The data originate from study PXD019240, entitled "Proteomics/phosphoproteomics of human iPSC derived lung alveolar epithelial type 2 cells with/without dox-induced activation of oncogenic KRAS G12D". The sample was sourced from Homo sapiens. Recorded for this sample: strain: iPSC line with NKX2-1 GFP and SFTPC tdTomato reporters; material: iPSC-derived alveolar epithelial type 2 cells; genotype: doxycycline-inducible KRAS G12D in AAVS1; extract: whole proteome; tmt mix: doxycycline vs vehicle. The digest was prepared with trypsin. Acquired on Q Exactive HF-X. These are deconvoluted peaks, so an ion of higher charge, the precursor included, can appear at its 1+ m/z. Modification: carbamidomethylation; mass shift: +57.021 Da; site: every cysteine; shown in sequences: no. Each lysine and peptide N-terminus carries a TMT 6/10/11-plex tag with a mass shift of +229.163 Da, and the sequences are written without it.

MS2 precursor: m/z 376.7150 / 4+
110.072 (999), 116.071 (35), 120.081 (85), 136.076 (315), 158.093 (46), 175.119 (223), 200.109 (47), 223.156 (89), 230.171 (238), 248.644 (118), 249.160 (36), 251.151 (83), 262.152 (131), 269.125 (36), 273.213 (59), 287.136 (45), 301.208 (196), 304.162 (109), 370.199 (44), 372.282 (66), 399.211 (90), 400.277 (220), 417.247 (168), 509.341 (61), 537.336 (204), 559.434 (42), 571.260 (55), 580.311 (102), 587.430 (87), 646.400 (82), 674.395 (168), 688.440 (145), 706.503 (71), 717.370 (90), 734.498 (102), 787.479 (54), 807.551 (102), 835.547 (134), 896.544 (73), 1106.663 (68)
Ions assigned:
m/z 175.119: y1 +R
m/z 304.162: y2 +E
m/z 417.247: y3 +I
m/z 580.311: y4 +Y
m/z 717.370: y5 +H
m/z 301.208: b1 +A
m/z 400.277: b2 +V
m/z 537.336: b3 +H
m/z 674.395: b4 +H
m/z 787.479: b5 +L
m/z 158.093: y1-NH3
m/z 287.136: y2-NH3
m/z 273.213: a1
m/z 372.282: a2
m/z 509.341: a3
m/z 646.400: a4
m/z 223.156: internal HL-CO
m/z 251.151: internal HL
m/z 110.072: imm(H)
m/z 136.076: imm(Y)
m/z 230.171: tag ion
Putative peptide: AVHHLHYIER
How sure: firm
Lower-ranked matches: none in contention
Mods: only the fixed ones | Molecular formula: C66[13C]4H107N20[15N]O16 | Calculated mass: 1502.8309 Da | Explained intensity: 71% | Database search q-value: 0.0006 | Protein match: Small ribosomal subunit protein uS5m (MRPS5, P82675) | Order not shown by the fragments: none